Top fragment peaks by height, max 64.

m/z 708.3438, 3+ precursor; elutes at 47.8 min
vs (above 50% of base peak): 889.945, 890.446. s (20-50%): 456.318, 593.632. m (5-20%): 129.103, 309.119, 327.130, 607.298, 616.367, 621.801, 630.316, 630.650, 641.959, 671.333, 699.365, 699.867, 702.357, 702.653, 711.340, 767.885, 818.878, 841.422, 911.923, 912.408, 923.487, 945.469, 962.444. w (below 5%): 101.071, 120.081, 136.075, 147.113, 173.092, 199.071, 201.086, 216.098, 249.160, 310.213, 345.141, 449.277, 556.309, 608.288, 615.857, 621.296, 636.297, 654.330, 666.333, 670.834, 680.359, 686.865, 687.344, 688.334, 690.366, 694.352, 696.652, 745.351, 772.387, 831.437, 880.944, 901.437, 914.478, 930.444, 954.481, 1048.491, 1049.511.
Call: ESQPFLNMKFETDYFVK
Est. probability: 0.99
Formula: C99H143N21O29S
Monoisotopic mass: 2122.0081 Da
Mass error: +0.7 ppm
Backbone bonds with an ion: 11 of 16
Precursor neutral mass: 2122.010 Da
Peaks accounted for:
- y(1), 147.113
- y(4), 556.309
- y(5), 671.333
- y(6), 772.387
- y(7), 901.437
- y(8), 1048.491
- y(10)²⁺, 654.330
- y(11)²⁺, 711.340
- y(12)²⁺, 767.885
- y(13)²⁺, 841.422
- y(14)²⁺, 889.945
- y(14)³⁺, 593.632
- b(3), 345.141
- b(6), 702.357
- y(1)-H2O, 129.103
- y(14)-H2O²⁺, 880.944
- y(15)-NH3²⁺, 945.469
- b(2)-H2O, 199.071
- b(3)-H2O, 327.130
- imm. Q, 101.071
- imm. F, 120.081
- imm. Y, 136.075
- y(14)²⁺ M+1, 890.446

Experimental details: The sample: run type: standard. Note that fragmentation was by HCD. The peptides are synthetic standards.